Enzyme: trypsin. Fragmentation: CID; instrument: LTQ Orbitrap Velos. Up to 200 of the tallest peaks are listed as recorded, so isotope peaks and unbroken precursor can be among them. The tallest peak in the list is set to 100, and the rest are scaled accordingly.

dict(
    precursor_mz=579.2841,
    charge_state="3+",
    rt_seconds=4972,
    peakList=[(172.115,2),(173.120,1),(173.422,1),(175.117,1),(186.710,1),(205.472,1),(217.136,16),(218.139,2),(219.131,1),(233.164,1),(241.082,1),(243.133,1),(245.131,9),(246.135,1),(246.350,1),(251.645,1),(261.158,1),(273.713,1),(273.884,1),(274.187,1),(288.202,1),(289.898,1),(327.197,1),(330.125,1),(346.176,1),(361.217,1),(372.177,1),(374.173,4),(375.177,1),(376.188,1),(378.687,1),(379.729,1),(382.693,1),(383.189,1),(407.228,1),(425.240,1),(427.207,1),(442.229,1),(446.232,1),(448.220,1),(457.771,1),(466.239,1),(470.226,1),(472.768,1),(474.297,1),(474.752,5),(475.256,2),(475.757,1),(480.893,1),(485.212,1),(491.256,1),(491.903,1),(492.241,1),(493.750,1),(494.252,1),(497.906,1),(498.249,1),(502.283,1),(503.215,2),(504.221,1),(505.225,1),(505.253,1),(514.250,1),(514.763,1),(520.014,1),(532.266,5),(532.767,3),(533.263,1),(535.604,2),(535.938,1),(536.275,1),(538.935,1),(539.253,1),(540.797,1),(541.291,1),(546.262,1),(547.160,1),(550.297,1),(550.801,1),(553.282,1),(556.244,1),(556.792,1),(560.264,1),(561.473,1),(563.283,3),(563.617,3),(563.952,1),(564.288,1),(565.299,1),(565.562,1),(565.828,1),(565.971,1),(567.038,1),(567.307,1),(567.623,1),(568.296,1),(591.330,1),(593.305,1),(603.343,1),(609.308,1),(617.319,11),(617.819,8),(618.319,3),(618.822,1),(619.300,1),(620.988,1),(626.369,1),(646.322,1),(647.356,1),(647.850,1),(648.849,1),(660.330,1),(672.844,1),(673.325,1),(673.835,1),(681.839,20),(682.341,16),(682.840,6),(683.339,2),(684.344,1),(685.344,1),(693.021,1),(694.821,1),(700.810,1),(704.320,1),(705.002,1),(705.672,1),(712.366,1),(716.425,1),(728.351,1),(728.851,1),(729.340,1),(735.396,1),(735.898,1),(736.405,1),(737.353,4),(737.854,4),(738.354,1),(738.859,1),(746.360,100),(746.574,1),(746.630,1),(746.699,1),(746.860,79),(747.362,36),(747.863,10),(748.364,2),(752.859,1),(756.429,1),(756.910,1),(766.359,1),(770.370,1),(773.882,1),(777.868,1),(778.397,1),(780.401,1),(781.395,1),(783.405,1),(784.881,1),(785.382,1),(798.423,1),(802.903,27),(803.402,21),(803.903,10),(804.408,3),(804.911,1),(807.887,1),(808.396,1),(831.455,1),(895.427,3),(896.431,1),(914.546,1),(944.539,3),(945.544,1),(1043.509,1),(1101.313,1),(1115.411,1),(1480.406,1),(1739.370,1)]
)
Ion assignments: y1 (175.117), y4 (502.283), y4^2+ (251.645), y6^2+ (382.693), y8^2+ (474.752), y9^2+ (532.266), y12^2+ (681.839), y13^2+ (746.360), y13^3+ (497.906), y14^2+ (802.903), y14^3+ (535.604), b2 (245.131), b3 (374.173), b4 (503.215), b6 (673.325), y4-17^2+ (243.133), y8-17^2+ (466.239), y13-18^2+ (737.353), b5-18 (556.244), a2 (217.136), a3 (346.176), internal LF-28 (233.164), internal LF (261.158), internal LQ(+0.98)E (372.177), internal LFD (376.188), a2 iso1 (218.139), b2 iso1 (246.135), b3 iso1 (375.177), y8^2+ iso1 (475.256), y8^2+ iso2 (475.757), b4 iso1 (504.221), b4 iso2 (505.225), y9^2+ iso1 (532.767), y9^2+ iso2 (533.263), y14^3+ iso1 (535.938), y14^3+ iso2 (536.275), y12^2+ iso1 (682.341), y12^2+ iso2 (682.840), y12^2+ iso3 (683.339), y13-18^2+ iso1 (737.854), y13-18^2+ iso2 (738.354), y13-18^2+ iso3 (738.859), y14^2+ iso1 (803.402), y14^2+ iso2 (803.903), y14^2+ iso3 (804.408)
Top candidate: MLQ(+0.98)EAVDALFDNGRR
Posterior probability: 99%
Other candidates: nothing close
Modified residues: deamidation on Q3; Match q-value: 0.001